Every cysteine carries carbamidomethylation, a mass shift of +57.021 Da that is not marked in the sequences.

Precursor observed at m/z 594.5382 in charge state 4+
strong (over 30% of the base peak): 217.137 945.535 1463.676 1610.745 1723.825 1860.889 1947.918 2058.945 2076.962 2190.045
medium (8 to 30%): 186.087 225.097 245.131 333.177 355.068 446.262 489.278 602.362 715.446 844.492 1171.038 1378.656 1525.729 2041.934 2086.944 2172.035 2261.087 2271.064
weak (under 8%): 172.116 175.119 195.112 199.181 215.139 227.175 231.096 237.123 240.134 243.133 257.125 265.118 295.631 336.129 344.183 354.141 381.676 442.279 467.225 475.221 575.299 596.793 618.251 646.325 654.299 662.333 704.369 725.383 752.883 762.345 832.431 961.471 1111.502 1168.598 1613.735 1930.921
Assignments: 333.18 y3; 446.26 y4; 575.30 y5; 662.33 y6; 654.30 y11++; 1463.68 y13; 1610.75 y14; 1723.83 y15; 1860.89 y16; 1947.92 y17; 2076.96 y18; 2190.05 y19; 2261.09 y20; 186.09 b2; 2058.95 y18-H2O; 2172.04 y19-H2O; 215.14 LE-CO internal; 225.10 SH internal; 243.13 LE internal; 336.13 ESH-H2O internal; 354.14 ESH internal; 467.23 LESH internal
Likeliest peptide: NALESHIFGVRDEMNSELGEK (confidence 0.99)
Mods: none | Calculated mass: 2374.1223 Da | Species: Nematostella vectensis | Measured neutral mass: 2374.124 Da

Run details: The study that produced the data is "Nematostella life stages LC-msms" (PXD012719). The sample is from Nematostella vectensis. Protease for the digest: trypsin. Spectrometer: Q Exactive. The software merged each recognised isotope cluster into one peak at charge 1.